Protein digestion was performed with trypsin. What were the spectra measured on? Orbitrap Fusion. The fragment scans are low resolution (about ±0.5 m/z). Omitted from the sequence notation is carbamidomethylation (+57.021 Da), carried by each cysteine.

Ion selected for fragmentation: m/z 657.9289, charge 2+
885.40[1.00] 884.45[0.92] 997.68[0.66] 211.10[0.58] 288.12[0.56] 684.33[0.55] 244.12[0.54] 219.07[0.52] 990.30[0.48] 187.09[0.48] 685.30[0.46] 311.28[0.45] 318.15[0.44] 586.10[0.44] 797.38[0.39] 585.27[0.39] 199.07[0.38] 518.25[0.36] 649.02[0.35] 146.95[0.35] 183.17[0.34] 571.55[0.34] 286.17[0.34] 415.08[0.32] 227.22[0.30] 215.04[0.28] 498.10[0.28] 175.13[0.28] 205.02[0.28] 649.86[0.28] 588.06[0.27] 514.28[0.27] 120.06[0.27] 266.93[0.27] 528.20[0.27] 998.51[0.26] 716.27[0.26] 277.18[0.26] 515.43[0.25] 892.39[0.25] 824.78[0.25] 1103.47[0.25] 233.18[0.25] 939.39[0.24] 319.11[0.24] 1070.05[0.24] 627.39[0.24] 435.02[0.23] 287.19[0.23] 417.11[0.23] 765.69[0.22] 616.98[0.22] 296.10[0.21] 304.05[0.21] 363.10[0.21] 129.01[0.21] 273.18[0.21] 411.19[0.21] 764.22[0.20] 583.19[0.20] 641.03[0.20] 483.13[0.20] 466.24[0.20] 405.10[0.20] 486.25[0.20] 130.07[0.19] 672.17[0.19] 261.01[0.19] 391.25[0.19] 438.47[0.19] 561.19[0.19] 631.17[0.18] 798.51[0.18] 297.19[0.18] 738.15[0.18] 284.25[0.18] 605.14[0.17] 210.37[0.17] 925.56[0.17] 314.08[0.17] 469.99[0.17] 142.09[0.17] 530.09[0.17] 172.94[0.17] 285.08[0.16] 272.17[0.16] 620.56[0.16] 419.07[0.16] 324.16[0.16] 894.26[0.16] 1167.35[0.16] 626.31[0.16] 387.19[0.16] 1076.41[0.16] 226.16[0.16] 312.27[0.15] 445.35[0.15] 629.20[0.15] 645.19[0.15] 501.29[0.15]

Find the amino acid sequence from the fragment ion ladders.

The precursor is at m/z 657.9289, its charge is 2+, and its neutral mass is 1313.843 Da.

y ladder (C-terminus first), start = water + proton (19.018):
y1 175.13: +156.11 = R
y2 288.12: +112.99 = L/I
y4 514.28: +226.16 = maybe E + P, or L/I + L/I; order not shown
y5 585.27: +70.99 = A
y6 684.33: +99.06 = V
y7 797.38: +113.05 = L/I
y8 884.45: +87.07 = S
y9 997.68: +113.23 = L/I
From the end of the y ladder to the whole peptide (MH+): 317.17 = maybe M + W; order not shown

For the b series, read from the N-terminus and start from a proton (1.007):
b2 205.02: +204.01 = maybe F + G, or G + M(+15.99); order not shown
b3 318.15: +113.13 = L/I
b5 518.25: +200.10 = maybe A + E, or L/I + S, or T + V; order not shown
b6 631.17: +112.92 = L/I

These steps get as far as <204.01>LLSLVA<226.16>LR, leaving the gaps open. Each L may be isoleucine.

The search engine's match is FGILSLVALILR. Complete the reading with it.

204.01: FG, 204.090 by calculation
226.16: LI, 226.168 by calculation
Whole peptide: calculated 1313.843 Da, measured 1313.843.

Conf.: almost certain
Identified fragments:
ion	m/z
y8	884.45
y9	997.68
y2	288.12
y6	684.33
b2-H2O	187.09
b3	318.15
y7	797.38
y5	585.27
b5	518.25
parent-H2O 2+	649.02
y1	175.13
b2	205.02
y4	514.28
y9 isotope	998.51
b6	631.17
y7 isotope	798.51